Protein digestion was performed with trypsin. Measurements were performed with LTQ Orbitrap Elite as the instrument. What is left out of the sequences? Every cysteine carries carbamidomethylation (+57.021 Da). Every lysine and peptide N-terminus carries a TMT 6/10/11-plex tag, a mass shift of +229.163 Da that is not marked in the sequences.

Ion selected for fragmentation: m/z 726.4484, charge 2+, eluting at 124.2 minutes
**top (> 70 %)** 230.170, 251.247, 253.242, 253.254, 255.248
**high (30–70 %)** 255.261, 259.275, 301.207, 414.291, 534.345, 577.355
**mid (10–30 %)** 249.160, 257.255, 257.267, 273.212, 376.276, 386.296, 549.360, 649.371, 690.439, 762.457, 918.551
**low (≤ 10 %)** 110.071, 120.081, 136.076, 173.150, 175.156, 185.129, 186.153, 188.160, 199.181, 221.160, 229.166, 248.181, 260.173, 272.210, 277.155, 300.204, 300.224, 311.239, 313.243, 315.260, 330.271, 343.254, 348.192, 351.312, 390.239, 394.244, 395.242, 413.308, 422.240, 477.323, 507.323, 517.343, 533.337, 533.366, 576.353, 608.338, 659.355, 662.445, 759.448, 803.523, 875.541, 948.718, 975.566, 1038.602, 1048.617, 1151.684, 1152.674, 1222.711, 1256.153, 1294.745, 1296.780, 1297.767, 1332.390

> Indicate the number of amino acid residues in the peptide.
Length: 9 residues.

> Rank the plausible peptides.
AIYIIDGTK
Match confidence: 0.99
Could also be: nothing close

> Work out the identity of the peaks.
immonium Y (136.076), whole tag (230.170), a1 (273.212), b1 (301.207), y1 (376.276), a2 (386.296), internal IYI (390.239), b2 (414.291), y2 (477.323), y3 (534.345), a3 (549.360), y8++ (576.353), b3 (577.355), y4 (649.371), a4 (662.445), b4 (690.439), y5 (762.457), b5 (803.523), y6 (875.541), b6 (918.551), b7 (975.566), y7 (1038.602), y8 (1151.684)

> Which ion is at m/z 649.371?
The ion observed at m/z 649.371 is y4. It represents the last 4 residues (DGTK), charge 1+.

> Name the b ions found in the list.
b1, b2, b3, b4, b5, b6 and b7.